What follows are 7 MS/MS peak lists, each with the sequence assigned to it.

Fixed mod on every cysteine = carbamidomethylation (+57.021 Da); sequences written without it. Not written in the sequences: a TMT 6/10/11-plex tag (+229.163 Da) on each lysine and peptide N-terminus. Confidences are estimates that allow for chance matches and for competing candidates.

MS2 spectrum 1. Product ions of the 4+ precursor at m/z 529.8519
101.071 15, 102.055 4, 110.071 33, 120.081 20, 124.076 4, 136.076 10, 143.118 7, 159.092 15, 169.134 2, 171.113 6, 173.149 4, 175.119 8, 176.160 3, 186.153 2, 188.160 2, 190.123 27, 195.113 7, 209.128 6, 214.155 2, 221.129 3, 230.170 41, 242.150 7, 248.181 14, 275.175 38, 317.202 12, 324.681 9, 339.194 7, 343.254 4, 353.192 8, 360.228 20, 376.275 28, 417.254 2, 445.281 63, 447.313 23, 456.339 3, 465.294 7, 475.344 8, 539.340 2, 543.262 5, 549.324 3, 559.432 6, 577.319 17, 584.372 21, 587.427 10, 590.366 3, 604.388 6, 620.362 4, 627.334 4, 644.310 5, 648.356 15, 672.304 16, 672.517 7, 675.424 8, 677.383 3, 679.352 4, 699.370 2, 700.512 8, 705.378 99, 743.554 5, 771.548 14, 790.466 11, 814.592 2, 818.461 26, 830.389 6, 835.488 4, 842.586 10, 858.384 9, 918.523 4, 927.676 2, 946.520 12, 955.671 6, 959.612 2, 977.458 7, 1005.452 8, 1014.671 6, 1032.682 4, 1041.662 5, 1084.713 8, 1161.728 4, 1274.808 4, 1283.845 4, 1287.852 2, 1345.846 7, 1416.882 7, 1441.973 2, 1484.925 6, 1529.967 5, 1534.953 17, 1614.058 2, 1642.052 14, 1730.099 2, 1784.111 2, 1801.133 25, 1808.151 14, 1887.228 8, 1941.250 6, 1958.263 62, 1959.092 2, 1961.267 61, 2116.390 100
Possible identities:
1. KLAALEKAEVK	fairly confident, 90%
Molecular formula: C86[13C]16H178N18[15N]4O24
Explained intensity: 27%
Backbone bonds with an ion: 10 of 10
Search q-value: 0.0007
Labelled peaks: 376.275: y1, 475.344: y2, 604.388: y3, 675.424: y4, 1032.682: y5, 1161.728: y6, 1274.808: y7, 1345.846: y8, 1416.882: y9, 1529.967: y10, 587.427: b1, 700.512: b2, 771.548: b3, 842.586: b4, 955.671: b5, 1084.713: b6, 1441.973: b7, 1642.052: b9, 1014.671: y5-H2O, 559.432: a1, 672.517: a2, 743.554: a3, 814.592: a4, 927.676: a5, 1614.058: a9, 2116.390: precursor, 102.055: E immonium, 230.170: whole tag

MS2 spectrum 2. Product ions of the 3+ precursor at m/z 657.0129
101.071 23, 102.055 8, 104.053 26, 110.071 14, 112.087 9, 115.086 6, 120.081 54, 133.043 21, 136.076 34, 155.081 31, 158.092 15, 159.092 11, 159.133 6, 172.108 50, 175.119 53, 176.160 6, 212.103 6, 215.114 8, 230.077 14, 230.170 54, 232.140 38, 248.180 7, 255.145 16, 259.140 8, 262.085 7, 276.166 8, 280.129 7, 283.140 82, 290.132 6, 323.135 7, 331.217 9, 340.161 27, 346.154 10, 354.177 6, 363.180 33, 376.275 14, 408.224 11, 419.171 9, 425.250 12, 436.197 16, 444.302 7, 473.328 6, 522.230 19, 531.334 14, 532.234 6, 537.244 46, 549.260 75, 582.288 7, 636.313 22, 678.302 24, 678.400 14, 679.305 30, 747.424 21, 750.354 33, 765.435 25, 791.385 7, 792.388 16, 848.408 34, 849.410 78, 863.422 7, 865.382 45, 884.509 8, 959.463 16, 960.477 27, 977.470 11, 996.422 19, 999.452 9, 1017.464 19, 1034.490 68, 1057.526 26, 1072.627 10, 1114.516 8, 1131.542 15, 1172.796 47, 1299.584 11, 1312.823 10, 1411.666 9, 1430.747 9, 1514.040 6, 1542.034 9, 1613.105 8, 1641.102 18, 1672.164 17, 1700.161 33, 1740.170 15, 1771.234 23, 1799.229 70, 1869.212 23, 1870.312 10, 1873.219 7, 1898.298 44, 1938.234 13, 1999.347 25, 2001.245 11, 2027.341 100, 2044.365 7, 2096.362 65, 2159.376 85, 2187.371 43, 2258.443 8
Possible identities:
1. TLSFSFPPNTVTGSER	confident, 99%
Molecular formula: C85[13C]4H138N21[15N]O28
Explained intensity: 19%
Backbone bonds with an ion: 10 of 15
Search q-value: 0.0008
Labelled peaks: 175.119: y1, 549.260: y5, 863.422: y8, 960.477: y9, 1057.526: y10, 331.217: b1, 444.302: b2, 531.334: b3, 678.400: b4, 765.435: b5, 158.092: y1-NH3, 532.234: y5-NH3, 747.424: b5-H2O, 102.055: E immonium, 112.087: R-NH3 immonium, 120.081: F immonium, 230.170: whole tag

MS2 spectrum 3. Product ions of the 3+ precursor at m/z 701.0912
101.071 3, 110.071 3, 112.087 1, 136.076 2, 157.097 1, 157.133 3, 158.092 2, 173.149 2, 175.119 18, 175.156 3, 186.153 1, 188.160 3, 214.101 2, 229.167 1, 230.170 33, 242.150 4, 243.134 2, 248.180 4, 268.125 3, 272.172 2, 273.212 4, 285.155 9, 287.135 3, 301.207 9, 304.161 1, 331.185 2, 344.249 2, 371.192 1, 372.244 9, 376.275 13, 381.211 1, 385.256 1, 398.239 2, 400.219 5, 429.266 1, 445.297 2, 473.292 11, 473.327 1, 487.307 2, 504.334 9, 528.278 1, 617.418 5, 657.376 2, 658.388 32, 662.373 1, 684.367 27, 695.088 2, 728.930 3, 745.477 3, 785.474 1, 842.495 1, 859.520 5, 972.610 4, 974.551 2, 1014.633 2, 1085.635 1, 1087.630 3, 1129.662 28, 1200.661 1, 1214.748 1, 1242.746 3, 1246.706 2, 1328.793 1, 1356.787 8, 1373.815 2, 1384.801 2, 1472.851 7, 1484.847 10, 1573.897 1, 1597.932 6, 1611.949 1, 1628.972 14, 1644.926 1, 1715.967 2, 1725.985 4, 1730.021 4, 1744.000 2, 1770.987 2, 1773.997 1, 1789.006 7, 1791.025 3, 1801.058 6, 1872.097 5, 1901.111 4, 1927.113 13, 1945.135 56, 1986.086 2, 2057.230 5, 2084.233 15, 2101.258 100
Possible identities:
1. AATPSKDINQLQK	confident, 99%
Molecular formula: C84[13C]12H164N21[15N]3O27
Explained intensity: 52%
Backbone bonds with an ion: 11 of 12
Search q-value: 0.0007
Labelled peaks: 376.275: y1, 504.334: y2, 617.418: y3, 745.477: y4, 859.520: y5, 972.610: y6, 1087.630: y7, 1628.972: y10, 1730.021: y11, 1801.058: y12, 301.207: b1, 372.244: b2, 473.292: b3, 657.376: b5, 1014.633: b6, 1129.662: b7, 1242.746: b8, 1356.787: b9, 1484.847: b10, 1597.932: b11, 1725.985: b12, 487.307: y2-NH3, 842.495: y5-NH3, 1611.949: y10-NH3, 273.212: a1, 344.249: a2, 445.297: a3, 1214.748: a8, 1328.793: a9, 695.088: precursor-H2O(3+), 2101.258: precursor, 101.071: Q immonium, 230.170: whole tag

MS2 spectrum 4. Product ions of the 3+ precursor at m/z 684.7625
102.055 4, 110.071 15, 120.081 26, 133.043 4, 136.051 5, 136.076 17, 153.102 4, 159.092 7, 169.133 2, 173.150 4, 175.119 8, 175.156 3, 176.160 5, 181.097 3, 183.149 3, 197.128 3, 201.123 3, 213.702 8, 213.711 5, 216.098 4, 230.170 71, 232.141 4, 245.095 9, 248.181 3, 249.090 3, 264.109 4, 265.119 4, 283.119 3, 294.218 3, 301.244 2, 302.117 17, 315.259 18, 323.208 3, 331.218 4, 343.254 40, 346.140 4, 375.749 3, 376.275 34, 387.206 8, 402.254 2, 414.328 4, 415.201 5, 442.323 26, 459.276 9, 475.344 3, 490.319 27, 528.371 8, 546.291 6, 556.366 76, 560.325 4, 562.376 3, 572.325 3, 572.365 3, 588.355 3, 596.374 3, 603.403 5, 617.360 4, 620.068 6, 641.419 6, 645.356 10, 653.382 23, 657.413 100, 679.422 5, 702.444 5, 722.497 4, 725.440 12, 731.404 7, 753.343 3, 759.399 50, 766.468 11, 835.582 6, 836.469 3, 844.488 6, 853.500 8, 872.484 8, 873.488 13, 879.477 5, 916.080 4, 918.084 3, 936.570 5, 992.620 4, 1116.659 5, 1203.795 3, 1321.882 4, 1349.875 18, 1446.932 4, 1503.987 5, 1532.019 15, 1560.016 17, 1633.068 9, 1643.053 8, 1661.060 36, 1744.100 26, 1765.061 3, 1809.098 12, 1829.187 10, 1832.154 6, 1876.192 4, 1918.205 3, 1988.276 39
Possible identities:
1. KYLEKPITM[Oxidation]LL	fairly confident, 90%
Molecular formula: C88[13C]12H169N16[15N]3O23S
Explained intensity: 23%
Backbone bonds with an ion: 7 of 10
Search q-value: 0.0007
Labelled peaks: 294.218: b1(2+), 375.749: b2(2+), 992.620: b4, 1349.875: b5, 1446.932: b6, 1560.016: b7, 1661.060: b8, 1643.053: b8-H2O, 1744.100: b9-CH4SO, 722.497: a2, 835.582: a3, 1321.882: a5, 1532.019: a7, 1633.068: a8, 102.055: E immonium, 136.076: Y immonium, 230.170: whole tag

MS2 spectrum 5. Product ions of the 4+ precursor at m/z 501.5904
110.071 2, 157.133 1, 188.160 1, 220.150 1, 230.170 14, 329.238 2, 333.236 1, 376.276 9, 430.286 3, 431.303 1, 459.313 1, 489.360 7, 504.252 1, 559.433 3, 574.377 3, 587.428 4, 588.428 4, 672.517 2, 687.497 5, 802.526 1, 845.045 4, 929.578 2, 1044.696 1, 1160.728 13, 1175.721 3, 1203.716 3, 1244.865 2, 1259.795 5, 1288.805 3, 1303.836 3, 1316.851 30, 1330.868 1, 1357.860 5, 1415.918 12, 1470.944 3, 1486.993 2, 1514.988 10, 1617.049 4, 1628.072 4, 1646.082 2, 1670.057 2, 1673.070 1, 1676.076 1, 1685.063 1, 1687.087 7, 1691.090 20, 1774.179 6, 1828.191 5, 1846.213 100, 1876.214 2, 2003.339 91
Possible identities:
1. KLGSKDVVIK	confident, 99%
Molecular formula: C81[13C]16H171N17[15N]4O22
Explained intensity: 49%
Backbone bonds with an ion: 7 of 9
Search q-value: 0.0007
Labelled peaks: 376.276: y1, 489.360: y2, 588.428: y3, 687.497: y4, 802.526: y5, 1303.836: y8, 587.428: b1, 1316.851: b6, 1415.918: b7, 1514.988: b8, 1628.072: b9, 559.433: a1, 672.517: a2, 1486.993: a8, 2003.339: precursor, 230.170: whole tag

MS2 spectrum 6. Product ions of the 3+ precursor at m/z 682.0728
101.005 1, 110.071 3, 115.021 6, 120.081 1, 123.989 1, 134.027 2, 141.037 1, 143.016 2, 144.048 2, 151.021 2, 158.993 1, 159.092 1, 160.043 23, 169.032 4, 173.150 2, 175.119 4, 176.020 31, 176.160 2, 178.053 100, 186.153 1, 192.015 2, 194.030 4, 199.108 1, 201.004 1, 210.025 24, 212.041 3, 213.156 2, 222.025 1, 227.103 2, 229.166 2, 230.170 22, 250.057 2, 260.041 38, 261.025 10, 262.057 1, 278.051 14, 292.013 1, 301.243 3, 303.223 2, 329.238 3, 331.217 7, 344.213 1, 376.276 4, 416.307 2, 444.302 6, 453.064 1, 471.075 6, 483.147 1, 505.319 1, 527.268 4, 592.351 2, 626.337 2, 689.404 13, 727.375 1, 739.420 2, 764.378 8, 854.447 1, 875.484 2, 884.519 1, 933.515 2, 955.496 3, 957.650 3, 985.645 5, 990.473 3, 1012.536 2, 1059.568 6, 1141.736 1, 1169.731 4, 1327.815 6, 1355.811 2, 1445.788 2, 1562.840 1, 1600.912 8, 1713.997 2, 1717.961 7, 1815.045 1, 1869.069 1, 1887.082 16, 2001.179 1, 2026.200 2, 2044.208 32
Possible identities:
1. TLPSKPSWPSEK	fairly confident, 90%
Molecular formula: C86[13C]12H157N18[15N]3O25
Explained intensity: 26%
Backbone bonds with an ion: 8 of 11
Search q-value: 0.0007
Labelled peaks: 376.276: y1, 505.319: y2, 592.351: y3, 689.404: y4, 875.484: y5, 1059.568: y7, 1600.912: y10, 1713.997: y11, 331.217: b1, 444.302: b2, 985.645: b5, 1169.731: b7, 1355.811: b8, 303.223: a1, 416.307: a2, 957.650: a5, 1141.736: a7, 1327.815: a8, 2044.208: precursor, 159.092: W immonium, 230.170: whole tag

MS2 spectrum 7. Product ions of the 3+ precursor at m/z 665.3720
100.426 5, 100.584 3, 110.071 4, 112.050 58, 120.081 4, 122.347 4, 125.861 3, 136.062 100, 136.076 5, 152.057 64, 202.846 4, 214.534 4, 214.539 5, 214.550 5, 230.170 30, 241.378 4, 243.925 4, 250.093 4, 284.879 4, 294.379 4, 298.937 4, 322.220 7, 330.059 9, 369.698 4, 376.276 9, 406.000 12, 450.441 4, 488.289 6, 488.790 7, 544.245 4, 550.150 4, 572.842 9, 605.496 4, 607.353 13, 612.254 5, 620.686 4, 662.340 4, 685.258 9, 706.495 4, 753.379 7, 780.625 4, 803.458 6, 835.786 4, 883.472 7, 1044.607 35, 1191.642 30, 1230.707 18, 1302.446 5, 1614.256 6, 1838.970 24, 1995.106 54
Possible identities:
1. CLKDTDCPGIK	fairly confident, 90%
Molecular formula: C77[13C]12H151N18[15N]3O25S2
Explained intensity: 15%
Backbone bonds with an ion: 5 of 10
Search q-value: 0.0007
Labelled peaks: 376.276: y1, 322.220: y4(2+), 803.458: y5, 488.289: b4(2+), 1191.642: b6, 753.379: b9(2+), 230.170: whole tag

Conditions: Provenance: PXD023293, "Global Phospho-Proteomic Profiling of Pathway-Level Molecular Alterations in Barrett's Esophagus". The sample under study is from Homo sapiens. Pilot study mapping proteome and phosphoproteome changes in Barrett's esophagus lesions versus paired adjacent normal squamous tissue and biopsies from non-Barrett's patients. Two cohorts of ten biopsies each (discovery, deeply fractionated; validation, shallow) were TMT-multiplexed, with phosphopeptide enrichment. Digestion: trypsin. The data come from Q Exactive HF-X. Fragments with a clear isotope pattern were recalculated as singly charged ions.